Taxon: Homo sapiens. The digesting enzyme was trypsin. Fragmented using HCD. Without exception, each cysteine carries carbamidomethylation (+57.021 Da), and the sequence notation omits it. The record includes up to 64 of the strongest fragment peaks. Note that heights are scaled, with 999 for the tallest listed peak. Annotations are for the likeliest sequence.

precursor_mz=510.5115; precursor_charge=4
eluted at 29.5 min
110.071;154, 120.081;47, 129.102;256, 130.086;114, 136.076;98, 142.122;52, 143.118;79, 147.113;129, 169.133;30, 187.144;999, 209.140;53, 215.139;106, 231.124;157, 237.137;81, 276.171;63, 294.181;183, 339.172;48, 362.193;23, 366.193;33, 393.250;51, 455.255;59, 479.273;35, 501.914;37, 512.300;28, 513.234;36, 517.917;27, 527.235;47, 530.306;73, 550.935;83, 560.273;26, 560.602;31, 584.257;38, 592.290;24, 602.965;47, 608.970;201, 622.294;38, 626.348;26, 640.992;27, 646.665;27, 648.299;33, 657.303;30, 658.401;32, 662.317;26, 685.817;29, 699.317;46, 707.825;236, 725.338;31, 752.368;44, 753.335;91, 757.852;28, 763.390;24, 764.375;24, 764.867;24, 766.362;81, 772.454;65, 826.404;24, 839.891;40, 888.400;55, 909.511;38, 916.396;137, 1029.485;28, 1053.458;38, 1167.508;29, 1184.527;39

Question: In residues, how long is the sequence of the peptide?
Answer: 16 residues long.

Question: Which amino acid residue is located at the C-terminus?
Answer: Lysine [K].

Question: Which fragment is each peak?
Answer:
187.144: a2
129.102: y1-18
608.970: y14(3+)
294.181: y2
110.071: immonium H
147.113: y1
130.086: y1-17
215.139: b2
136.076: immonium Y
530.306: y4
276.171: y2-18
455.255: y7(2+)
393.250: y3
120.081: immonium F
909.511: y7
479.273: NKHV internal
366.193: b6-18(2+)
658.401: y5
512.300: y4-18
646.665: y15(3+)

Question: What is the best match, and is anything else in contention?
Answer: TLTYRNSMYHNKHVFK
Certainty: 99%

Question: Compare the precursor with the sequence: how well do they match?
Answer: Theory gives m/z 510.5125; the error is then -1.9 ppm.

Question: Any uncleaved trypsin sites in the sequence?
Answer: The chain stayed uncut after R5 and K12, which makes 2.

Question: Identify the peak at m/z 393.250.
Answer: m/z 393.250, ion y3, the last 3 residues (VFK), charge 1+.

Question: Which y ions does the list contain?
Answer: y1, y2, y3, y4, y5, y7, y14 and y15.